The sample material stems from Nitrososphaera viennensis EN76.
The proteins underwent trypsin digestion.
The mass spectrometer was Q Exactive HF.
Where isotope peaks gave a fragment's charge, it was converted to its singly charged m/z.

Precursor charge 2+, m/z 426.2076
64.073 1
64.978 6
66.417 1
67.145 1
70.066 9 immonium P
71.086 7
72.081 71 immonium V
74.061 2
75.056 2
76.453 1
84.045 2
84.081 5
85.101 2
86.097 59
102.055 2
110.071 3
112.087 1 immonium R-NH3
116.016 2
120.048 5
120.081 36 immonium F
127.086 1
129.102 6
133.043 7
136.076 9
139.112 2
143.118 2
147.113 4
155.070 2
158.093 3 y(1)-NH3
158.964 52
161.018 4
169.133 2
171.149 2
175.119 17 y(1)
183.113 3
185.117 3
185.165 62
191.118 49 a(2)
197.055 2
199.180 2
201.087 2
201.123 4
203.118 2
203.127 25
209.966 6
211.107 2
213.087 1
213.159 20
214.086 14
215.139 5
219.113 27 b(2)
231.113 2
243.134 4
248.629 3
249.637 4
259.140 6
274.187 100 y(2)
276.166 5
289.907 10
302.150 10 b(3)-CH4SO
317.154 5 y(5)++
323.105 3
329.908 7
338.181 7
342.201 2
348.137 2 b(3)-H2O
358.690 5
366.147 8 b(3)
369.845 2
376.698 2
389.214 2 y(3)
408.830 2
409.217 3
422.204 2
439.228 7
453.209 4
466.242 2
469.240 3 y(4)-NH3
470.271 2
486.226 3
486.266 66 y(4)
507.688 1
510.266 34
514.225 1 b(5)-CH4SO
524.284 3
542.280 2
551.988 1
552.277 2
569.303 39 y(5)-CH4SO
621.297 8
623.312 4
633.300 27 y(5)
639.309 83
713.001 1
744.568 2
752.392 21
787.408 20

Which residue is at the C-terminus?
Arginine (R)

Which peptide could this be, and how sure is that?
#1 AFM[Oxidation]PDVR - 0.99

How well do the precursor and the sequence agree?
With a calculated m/z of 426.2076, the error comes to -0.1 ppm.